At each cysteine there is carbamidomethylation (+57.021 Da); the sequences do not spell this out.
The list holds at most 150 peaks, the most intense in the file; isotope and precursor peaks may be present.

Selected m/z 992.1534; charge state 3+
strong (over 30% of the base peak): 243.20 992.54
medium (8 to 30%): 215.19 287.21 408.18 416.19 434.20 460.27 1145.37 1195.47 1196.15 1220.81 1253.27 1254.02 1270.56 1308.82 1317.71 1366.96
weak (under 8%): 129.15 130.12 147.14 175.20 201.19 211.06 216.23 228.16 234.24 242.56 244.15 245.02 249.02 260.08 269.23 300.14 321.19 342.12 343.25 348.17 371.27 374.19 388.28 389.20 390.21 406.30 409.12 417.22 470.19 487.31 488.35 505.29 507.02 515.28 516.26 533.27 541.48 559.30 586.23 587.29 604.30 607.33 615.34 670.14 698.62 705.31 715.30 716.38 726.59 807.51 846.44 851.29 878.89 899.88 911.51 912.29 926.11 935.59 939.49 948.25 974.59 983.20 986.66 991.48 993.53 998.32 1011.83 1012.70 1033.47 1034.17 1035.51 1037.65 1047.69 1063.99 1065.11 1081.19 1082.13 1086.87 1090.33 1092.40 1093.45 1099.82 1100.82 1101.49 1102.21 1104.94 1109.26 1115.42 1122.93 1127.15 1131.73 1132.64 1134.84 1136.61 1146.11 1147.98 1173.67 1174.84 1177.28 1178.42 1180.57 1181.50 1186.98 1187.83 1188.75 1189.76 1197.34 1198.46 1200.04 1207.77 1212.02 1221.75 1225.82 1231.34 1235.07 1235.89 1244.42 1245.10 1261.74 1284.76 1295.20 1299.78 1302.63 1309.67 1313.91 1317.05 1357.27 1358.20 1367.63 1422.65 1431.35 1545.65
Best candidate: not identified

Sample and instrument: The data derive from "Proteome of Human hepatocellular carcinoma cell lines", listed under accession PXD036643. Taxonomy: Homo sapiens. Digestion enzyme: trypsin. The fragmentation method was HCD, and the measurements were made on Q Exactive HF. Fragment tolerance: 0.5 m/z.